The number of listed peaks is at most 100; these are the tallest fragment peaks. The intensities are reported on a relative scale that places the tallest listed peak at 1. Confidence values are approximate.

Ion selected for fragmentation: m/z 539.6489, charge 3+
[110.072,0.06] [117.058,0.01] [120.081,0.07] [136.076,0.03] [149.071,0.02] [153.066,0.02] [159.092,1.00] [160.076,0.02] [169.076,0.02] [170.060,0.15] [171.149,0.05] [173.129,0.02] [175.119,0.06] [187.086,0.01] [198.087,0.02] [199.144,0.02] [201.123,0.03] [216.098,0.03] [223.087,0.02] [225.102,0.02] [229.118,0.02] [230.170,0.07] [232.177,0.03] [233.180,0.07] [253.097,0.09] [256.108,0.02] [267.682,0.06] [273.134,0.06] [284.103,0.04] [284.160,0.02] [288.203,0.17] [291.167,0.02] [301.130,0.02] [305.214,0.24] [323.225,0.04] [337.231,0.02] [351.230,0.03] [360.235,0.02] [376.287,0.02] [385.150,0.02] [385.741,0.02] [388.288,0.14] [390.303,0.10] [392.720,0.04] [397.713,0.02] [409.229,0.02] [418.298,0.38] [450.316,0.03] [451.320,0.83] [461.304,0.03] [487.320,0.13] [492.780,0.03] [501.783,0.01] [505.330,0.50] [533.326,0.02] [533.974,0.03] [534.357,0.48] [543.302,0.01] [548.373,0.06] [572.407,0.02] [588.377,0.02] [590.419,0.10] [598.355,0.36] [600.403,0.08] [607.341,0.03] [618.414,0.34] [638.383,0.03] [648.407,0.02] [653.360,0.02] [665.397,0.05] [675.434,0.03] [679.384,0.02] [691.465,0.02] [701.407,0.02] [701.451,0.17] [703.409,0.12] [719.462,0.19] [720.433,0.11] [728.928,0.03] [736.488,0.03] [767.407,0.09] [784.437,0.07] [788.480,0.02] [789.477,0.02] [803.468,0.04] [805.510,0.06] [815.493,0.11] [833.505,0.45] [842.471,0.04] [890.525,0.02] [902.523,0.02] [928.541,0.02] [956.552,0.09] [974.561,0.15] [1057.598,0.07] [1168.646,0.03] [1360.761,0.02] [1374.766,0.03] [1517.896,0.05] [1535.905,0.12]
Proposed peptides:
1. (+304.21)-ISLTNWM(+15.99)K(+304.21) [99%]
Modifications: a TMTpro tag on the N-terminus, oxidation on M7 and a TMTpro tag on K8
Theoretical neutral mass: 1615.9253 Da
Precursor error: -0.3 ppm
Bonds covered: 7 of 7
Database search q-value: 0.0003
Ion assignments:
451.320: y1 +K(+304.21)
598.355: y2 +M(+15.99)
784.437: y3 +W
392.720: y3++
418.298: b1 +(+304.21)-I
505.330: b2 +S
618.414: b3 +L
719.462: b4 +T
833.505: b5 +N
534.357: y2-CH4SO
291.167: y2-NH3++
720.433: y3-CH4SO
767.407: y3-NH3
487.320: b2-H2O
600.403: b3-H2O
701.451: b4-H2O
815.493: b5-H2O
390.303: a1
590.419: a3
691.465: a4
805.510: a5
533.974: p-NH3+++
173.129: int(SL-CO)
198.087: int(TN-H2O)
201.123: int(SL)
216.098: int(TN)
273.134: int(NW-CO)
301.130: int(NW)
159.092: immonium W
305.214: cleaved tag

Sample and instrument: Organism(s): Python bivittatus. Recorded for this sample: material: heart ventricle tissue; mixed: pooled feeding timepoints (TMT multiplex). Digested with trypsin. Instrument of acquisition: Q Exactive HF-X. Multiply charged fragments may be listed at their singly charged m/z, since the data were charge-deconvoluted.